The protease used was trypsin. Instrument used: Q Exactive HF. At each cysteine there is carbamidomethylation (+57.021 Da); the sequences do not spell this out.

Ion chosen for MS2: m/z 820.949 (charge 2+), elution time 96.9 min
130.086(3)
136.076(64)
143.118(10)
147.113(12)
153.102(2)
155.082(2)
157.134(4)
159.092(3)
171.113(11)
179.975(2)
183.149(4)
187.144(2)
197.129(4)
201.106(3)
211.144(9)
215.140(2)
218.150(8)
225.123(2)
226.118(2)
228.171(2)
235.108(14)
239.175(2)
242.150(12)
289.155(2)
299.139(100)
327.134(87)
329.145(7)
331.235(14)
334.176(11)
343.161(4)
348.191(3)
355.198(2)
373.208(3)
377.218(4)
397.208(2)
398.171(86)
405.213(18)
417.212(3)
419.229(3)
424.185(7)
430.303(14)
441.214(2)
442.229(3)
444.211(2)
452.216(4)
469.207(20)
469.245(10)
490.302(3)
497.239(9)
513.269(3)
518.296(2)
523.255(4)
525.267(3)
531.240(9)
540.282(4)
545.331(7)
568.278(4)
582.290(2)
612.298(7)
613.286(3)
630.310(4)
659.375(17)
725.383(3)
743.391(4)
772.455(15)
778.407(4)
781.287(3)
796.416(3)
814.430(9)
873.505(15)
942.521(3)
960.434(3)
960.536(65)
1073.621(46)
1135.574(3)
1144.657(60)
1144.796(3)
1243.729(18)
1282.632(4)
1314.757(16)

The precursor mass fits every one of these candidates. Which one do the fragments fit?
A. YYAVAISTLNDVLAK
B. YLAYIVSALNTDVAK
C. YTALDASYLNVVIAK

The answer is A.

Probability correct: 99%
Fragment matches: 147.113 is y1, 218.150 is y2, 331.235 is y3, 430.303 is y4, 545.331 is y5, 659.375 is y6, 772.455 is y7, 873.505 is y8, 960.536 is y9, 1073.621 is y10, 1144.657 is y11, 1243.729 is y12, 1314.757 is y13, 327.134 is b2, 398.171 is b3, 497.239 is b4, 568.278 is b5, 130.086 is y1-NH3, 942.521 is y9-H2O, 299.139 is a2, 469.245 is a4, 540.282 is a5, 143.118 is internal AV-CO, 171.113 is internal AV, 187.144 is internal TL-CO, 197.129 is internal TL-H2O, 215.140 is internal TL, 235.108 is internal YA, 242.150 is internal AVA, 329.145 is internal NDV, 334.176 is internal YAV, 343.161 is internal LND, 373.208 is internal AIST, 405.213 is internal YAVA, 442.229 is internal LNDV, 444.211 is internal TLND, 136.076 is immonium Y